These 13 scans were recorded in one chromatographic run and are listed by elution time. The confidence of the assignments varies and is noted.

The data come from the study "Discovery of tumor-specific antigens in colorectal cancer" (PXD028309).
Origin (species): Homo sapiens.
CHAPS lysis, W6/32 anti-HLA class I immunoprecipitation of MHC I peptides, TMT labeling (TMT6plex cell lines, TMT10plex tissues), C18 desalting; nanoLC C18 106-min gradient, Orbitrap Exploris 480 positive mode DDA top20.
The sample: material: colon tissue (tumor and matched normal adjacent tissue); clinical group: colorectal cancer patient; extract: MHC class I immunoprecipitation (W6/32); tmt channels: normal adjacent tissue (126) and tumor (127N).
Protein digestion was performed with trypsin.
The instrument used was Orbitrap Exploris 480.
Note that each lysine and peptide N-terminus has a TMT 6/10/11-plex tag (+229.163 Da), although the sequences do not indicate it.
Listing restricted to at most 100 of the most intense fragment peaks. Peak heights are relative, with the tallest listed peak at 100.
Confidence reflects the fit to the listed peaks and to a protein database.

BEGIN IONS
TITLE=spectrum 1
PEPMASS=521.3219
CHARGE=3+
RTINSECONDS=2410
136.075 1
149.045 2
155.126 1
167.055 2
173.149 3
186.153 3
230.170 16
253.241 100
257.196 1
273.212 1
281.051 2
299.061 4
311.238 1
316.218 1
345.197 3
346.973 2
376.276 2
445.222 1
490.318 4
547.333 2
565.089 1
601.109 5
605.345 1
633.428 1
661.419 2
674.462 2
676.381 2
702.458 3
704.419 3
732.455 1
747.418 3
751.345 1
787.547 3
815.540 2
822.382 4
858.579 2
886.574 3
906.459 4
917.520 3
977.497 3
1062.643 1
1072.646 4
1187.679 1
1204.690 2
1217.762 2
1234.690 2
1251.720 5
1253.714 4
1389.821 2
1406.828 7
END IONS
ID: DKIAADNK
Probability: 0.90
Elemental formula: C60[13C]12H123N14[15N]3O20 | Mass error: -0.3 ppm | Intensity explained: 22% | Species: Staphylococcus aureus | Precursor neutral mass: 1560.944 Da | Cleavage: one end was not made by the enzyme
Assignments:
- 230.170: tag ion
- 345.197: b1+
- 376.276: y1+
- 490.318: y2+
- 605.345: y3+
- 674.462: a2+
- 676.381: y4+
- 702.458: b2+
- 747.418: y5+
- 787.547: a3+
- 815.540: b3+
- 858.579: a4+
- 886.574: b4+
- 1072.646: b6+
- 1217.762: y7+

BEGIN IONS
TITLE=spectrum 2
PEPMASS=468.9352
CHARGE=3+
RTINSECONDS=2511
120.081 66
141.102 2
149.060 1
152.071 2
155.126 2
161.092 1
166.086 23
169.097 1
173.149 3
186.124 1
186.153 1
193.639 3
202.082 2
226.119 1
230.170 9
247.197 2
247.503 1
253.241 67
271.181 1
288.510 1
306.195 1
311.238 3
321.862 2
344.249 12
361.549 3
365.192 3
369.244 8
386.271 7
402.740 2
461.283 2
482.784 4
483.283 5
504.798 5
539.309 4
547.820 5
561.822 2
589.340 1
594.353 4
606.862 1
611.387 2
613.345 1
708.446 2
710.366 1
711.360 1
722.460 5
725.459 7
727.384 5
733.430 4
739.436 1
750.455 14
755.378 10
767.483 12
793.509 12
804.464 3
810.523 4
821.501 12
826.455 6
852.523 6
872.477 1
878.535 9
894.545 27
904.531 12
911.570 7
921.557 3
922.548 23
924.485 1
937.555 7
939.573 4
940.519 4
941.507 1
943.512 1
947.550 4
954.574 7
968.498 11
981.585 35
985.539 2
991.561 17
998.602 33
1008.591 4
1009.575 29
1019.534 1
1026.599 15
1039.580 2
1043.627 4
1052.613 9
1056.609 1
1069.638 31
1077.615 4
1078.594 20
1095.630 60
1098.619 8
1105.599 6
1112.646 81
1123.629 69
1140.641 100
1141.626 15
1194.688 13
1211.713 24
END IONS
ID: RPQRATSNVF
Probability: 0.98
Elemental formula: C58[13C]4H102N19[15N]O17 | Mass error: +0.1 ppm | Intensity explained: 43% | Precursor neutral mass: 1403.784 Da | Cleavage: one end was not made by the enzyme
Assignments:
- 120.081: imm(F)
- 166.086: y1+
- 193.639: b1++
- 230.170: tag ion
- 306.195: b3++
- 386.271: b1+
- 461.283: b6-H2O++
- 504.798: b7-H2O++
- 561.822: b8-H2O++
- 594.353: b3-NH3+
- 611.387: b3+
- 750.455: b4-NH3+
- 767.483: b4+
- 821.501: b5-NH3+
- 911.570: a6+
- 921.557: b6-H2O+
- 922.548: b6-NH3+
- 939.573: b6+
- 998.602: a7+
- 1008.591: b7-H2O+
- 1009.575: b7-NH3+
- 1019.534: y9+
- 1026.599: b7+
- 1112.646: a8+
- 1140.641: b8+

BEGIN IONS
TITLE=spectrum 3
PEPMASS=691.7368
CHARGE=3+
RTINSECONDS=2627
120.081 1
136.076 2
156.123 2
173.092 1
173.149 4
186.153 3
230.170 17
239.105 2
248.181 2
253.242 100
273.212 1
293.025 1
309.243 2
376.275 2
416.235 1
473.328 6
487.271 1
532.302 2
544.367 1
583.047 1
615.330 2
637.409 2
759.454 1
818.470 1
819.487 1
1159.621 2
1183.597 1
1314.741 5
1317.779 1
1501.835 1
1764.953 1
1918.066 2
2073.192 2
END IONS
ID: GEAQKLNDSQAPK
Probability: 0.90
Elemental formula: C81[13C]12H156N21[15N]3O28 | Mass error: +2.5 ppm | Intensity explained: 22% | Species: Staphylococcus aureus | Precursor neutral mass: 2072.189 Da | Cleavage: one end was not made by the enzyme
Assignments:
- 230.170: tag ion
- 376.275: y1+
- 416.235: b2+
- 473.328: y2+
- 487.271: b3+
- 544.367: y3+
- 615.330: b4+
- 759.454: y5+
- 1314.741: b8+
- 2073.192: parent+

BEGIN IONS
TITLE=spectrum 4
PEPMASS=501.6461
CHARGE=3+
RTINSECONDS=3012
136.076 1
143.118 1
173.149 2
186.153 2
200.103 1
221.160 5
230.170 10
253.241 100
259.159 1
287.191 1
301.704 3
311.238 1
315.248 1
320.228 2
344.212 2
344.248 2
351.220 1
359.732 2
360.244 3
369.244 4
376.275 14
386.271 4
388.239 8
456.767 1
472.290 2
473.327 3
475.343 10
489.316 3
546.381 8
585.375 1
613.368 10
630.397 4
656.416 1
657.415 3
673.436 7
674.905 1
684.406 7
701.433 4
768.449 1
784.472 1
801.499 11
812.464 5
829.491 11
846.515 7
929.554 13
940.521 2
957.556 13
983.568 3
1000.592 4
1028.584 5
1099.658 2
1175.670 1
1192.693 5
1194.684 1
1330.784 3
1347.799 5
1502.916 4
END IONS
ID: RMLAQQAVK
Probability: 0.99
Elemental formula: C60[13C]8H121N17[15N]2O16S | Mass error: -0.3 ppm | Intensity explained: 46% | Species: Homo sapiens | Precursor neutral mass: 1501.916 Da | Cleavage: one end was not made by the enzyme
Assignments:
- 230.170: tag ion
- 259.159: b2++
- 351.220: b4++
- 376.275: y1+
- 386.271: b1+
- 475.343: y2+
- 489.316: a2+
- 546.381: y3+
- 613.368: b3-NH3+
- 630.397: b3+
- 657.415: y4-NH3+
- 673.436: a4+
- 684.406: b4-NH3+
- 701.433: b4+
- 801.499: a5+
- 812.464: b5-NH3+
- 829.491: b5+
- 929.554: a6+
- 940.521: b6-NH3+
- 957.556: b6+
- 1000.592: a7+
- 1028.584: b7+
- 1502.916: parent+

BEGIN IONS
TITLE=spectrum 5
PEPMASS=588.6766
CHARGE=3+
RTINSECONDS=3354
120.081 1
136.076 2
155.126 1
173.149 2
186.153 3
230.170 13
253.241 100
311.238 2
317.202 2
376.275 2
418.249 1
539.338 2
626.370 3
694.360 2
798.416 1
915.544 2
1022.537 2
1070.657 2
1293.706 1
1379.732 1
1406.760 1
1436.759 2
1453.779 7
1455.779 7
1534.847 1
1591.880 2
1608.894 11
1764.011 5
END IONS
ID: STFESKSYK
Probability: 0.90
Elemental formula: C72[13C]12H133N14[15N]3O23 | Mass error: +0.3 ppm | Intensity explained: 19% | Species: Homo sapiens | Precursor neutral mass: 1763.008 Da | Cleavage: one end was not made by the enzyme
Assignments:
- 120.081: imm(F)
- 136.076: imm(Y)
- 230.170: tag ion
- 317.202: b1+
- 376.275: y1+
- 418.249: b2+
- 539.338: y2+
- 626.370: y3+
- 694.360: b4+
- 1070.657: y5+
- 1764.011: parent+

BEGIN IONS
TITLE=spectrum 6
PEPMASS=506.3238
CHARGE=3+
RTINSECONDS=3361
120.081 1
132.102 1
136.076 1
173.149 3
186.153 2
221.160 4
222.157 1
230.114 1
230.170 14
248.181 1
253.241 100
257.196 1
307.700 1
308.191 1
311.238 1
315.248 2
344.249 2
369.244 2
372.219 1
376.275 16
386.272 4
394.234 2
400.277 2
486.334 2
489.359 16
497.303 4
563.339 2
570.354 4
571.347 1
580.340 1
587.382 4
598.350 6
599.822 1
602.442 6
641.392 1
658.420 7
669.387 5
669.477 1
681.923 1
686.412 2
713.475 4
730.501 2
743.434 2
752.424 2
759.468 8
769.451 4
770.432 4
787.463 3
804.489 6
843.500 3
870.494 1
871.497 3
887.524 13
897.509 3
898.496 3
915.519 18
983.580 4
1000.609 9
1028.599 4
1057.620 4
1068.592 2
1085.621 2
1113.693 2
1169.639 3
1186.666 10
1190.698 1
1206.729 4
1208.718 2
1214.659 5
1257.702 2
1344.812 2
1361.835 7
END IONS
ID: RQTATQLLK
Probability: 0.99
Elemental formula: C61[13C]8H123N17[15N]2O18 | Mass error: -0.5 ppm | Intensity explained: 44% | Species: Homo sapiens | Precursor neutral mass: 1515.950 Da | Cleavage: one end was not made by the enzyme
Assignments:
- 230.170: tag ion
- 308.191: b3++
- 376.275: y1+
- 386.272: b1+
- 394.234: b5++
- 486.334: a2+
- 489.359: y2+
- 497.303: b2-NH3+
- 571.347: b8++
- 587.382: a3+
- 598.350: b3-NH3+
- 602.442: y3+
- 658.420: a4+
- 669.387: b4-NH3+
- 686.412: b4+
- 713.475: y4-NH3+
- 730.501: y4+
- 759.468: a5+
- 769.451: b5-H2O+
- 770.432: b5-NH3+
- 787.463: b5+
- 887.524: a6+
- 897.509: b6-H2O+
- 898.496: b6-NH3+
- 915.519: b6+
- 1000.609: a7+
- 1028.599: b7+

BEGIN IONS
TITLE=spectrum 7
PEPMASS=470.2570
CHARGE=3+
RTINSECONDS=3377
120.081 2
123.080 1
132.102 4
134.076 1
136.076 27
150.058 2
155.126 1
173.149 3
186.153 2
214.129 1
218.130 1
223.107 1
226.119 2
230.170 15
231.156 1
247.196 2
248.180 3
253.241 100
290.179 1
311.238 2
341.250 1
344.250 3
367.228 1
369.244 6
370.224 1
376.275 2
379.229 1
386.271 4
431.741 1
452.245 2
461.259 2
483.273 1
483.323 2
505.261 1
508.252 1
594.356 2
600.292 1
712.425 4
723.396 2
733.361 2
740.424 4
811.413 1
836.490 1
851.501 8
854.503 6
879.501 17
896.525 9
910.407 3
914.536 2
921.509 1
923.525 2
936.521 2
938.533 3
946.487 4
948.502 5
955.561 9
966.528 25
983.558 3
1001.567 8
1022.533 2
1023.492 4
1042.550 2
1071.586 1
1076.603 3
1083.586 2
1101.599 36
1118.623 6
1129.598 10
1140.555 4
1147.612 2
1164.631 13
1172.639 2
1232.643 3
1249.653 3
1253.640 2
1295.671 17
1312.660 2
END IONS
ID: RPQERSYML
Probability: 0.99
Elemental formula: C58[13C]4H102N17[15N]O17S | Mass error: -0.3 ppm | Intensity explained: 32% | Species: Homo sapiens | Precursor neutral mass: 1407.749 Da | Cleavage: one end was not made by the enzyme
Assignments:
- 132.102: y1+
- 136.076: imm(Y)
- 230.170: tag ion
- 386.271: b1+
- 483.273: b6-H2O++
- 483.323: b2+
- 594.356: b3-NH3+
- 712.425: a4+
- 723.396: b4-NH3+
- 740.424: b4+
- 879.501: b5-NH3+
- 896.525: b5+
- 955.561: a6+
- 966.528: b6-NH3+
- 983.558: b6+
- 1023.492: y8+
- 1129.598: b7-NH3+

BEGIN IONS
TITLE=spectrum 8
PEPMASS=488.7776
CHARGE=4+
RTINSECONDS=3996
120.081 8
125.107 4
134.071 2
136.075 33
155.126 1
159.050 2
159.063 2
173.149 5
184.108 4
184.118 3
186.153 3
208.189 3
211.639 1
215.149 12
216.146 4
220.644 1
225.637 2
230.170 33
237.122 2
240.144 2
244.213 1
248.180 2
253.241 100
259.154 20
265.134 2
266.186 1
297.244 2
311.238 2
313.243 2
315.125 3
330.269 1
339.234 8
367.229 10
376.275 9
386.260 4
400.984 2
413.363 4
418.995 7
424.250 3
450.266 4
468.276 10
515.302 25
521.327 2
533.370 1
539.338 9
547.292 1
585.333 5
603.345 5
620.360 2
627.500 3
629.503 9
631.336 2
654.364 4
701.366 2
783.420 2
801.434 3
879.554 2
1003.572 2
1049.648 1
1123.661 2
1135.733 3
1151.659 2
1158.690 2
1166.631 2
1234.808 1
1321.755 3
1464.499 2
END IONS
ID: HTYYKFDYK
Probability: 0.99
Elemental formula: C86[13C]12H141N16[15N]3O22 | Mass error: +0.0 ppm | Intensity explained: 37% | Precursor neutral mass: 1951.081 Da | Cleavage: one end was not made by the enzyme
Assignments:
- 120.081: imm(F)
- 136.075: imm(Y)
- 184.118: b1++
- 225.637: b2-H2O++
- 230.170: tag ion
- 339.234: a1+
- 367.229: b1+
- 376.275: y1+
- 450.266: b2-H2O+
- 468.276: b2+
- 521.327: y2-H2O+
- 539.338: y2+
- 603.345: a3+
- 620.360: internal KFD
- 631.336: b3+
- 654.364: y3+
- 783.420: y4-H2O+
- 801.434: y4+
- 1123.661: a5+
- 1151.659: b5+
- 1158.690: y5+
- 1321.755: y6+

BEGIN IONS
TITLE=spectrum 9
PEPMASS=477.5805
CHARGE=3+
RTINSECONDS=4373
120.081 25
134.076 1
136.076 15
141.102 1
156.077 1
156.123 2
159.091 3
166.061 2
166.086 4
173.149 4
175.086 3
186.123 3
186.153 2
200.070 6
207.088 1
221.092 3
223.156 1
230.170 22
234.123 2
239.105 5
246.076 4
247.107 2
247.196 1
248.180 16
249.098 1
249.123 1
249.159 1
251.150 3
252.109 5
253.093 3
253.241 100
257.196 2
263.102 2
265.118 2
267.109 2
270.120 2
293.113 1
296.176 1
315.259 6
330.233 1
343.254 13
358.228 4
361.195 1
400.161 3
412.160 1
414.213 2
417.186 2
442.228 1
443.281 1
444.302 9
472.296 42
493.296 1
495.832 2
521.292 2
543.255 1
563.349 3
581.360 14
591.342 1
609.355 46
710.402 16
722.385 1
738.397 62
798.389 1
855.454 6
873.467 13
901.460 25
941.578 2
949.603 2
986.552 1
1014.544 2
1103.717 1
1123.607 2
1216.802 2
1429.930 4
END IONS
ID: LEHEYIHNF
Probability: 0.99
Elemental formula: C64[13C]4H96N15[15N]O18 | Mass error: +0.3 ppm | Intensity explained: 62% | Precursor neutral mass: 1429.720 Da | Cleavage: one end was not made by the enzyme
Assignments:
- 120.081: imm(F)
- 136.076: imm(Y)
- 166.086: y1+
- 223.156: internal IH-CO
- 230.170: tag ion
- 249.098: internal EH-H2O
- 251.150: internal IH
- 252.109: internal HN
- 263.102: y2-NH3+
- 265.118: internal EY-CO
- 267.109: internal EH
- 293.113: internal EY
- 296.176: b3-H2O++
- 315.259: a1+
- 343.254: b1+
- 400.161: y3-NH3+
- 414.213: internal YIH
- 417.186: y3+
- 442.228: b5-H2O++
- 444.302: a2+
- 472.296: b2+
- 543.255: internal HEYI
- 581.360: a3+
- 591.342: b3-H2O+
- 609.355: b3+
- 710.402: a4+
- 738.397: b4+
- 873.467: a5+
- 901.460: b5+
- 986.552: a6+
- 1014.544: b6+

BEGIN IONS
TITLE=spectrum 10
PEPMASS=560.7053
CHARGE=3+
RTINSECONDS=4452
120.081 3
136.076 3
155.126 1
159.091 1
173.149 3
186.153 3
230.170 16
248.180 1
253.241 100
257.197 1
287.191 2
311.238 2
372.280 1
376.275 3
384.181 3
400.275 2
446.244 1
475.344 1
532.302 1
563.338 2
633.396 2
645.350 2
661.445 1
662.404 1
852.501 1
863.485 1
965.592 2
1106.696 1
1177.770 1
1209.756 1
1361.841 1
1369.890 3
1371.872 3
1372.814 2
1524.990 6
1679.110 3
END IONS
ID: GIYVKSVVK
Probability: 0.90
Elemental formula: C71[13C]12H141N14[15N]3O18 | Mass error: -0.8 ppm | Intensity explained: 19% | Species: Homo sapiens | Precursor neutral mass: 1679.094 Da | Cleavage: one end was not made by the enzyme
Assignments:
- 136.076: imm(Y)
- 230.170: tag ion
- 287.191: b1+
- 372.280: a2+
- 376.275: y1+
- 400.275: b2+
- 475.344: y2+
- 563.338: b3+
- 661.445: y4+
- 662.404: b4+
- 1106.696: b6+

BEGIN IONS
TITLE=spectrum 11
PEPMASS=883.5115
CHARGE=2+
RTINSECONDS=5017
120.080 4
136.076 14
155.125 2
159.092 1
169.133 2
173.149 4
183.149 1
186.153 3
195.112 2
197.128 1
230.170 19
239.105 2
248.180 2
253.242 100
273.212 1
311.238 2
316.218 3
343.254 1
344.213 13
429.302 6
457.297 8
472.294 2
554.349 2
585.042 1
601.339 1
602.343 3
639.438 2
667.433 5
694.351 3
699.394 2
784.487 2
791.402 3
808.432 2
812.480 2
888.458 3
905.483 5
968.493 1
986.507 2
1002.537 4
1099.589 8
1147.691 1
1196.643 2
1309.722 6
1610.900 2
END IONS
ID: NLPLPPPPPPRGGDL
Probability: 0.99
Elemental formula: C79[13C]4H133N20[15N]O21 | Mass error: -0.3 ppm | Intensity explained: 37% | Species: Homo sapiens | Precursor neutral mass: 1765.008 Da | Cleavage: one end was not made by the enzyme
Assignments:
- 230.170: tag ion
- 316.218: a1+
- 344.213: b1+
- 429.302: a2+
- 457.297: b2+
- 554.349: b3+
- 602.343: internal PPPPRG
- 639.438: a4+
- 667.433: b4+
- 694.351: y7-NH3+
- 791.402: y8-NH3+
- 808.432: y8+
- 888.458: y9-NH3+
- 905.483: y9+
- 1002.537: y10+
- 1099.589: y11+
- 1309.722: y13+

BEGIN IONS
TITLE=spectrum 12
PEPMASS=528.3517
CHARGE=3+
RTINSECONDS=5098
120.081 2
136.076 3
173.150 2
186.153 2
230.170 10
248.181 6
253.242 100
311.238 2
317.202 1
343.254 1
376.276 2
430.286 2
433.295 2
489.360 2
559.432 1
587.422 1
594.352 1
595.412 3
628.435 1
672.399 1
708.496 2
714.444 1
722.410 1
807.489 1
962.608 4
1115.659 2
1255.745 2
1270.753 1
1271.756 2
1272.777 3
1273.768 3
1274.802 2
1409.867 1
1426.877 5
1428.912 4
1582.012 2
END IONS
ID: ILRIPTQVGK
Probability: 0.70
Precursor neutral mass: 1582.033 Da
Assignments:
- 230.170: tag ion
- 343.254: b1+
- 376.276: y1+
- 433.295: y2+
- 595.412: b3-NH3+
- 708.496: b4-NH3+

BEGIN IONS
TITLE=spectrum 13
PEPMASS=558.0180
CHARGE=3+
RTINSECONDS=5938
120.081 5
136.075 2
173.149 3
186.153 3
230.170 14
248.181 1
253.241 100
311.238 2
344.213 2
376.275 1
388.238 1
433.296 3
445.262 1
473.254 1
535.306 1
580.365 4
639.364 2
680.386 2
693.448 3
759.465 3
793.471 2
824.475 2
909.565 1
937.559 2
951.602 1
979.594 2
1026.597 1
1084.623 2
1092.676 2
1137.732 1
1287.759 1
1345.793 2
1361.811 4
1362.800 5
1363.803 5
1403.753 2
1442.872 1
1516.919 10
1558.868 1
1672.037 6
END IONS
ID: GTFSKLFGK
Probability: 0.90
Elemental formula: C71[13C]12H133N14[15N]3O18 | Mass error: -0.4 ppm | Intensity explained: 21% | Species: Homo sapiens | Precursor neutral mass: 1671.032 Da | Cleavage: one end was not made by the enzyme
Assignments:
- 120.081: imm(F)
- 230.170: tag ion
- 376.275: y1+
- 388.238: b2+
- 433.296: y2+
- 535.306: b3+
- 580.365: y3+
- 693.448: y4+
- 951.602: a5+
- 979.594: b5+
- 1092.676: b6+
- 1137.732: y6+
- 1672.037: parent+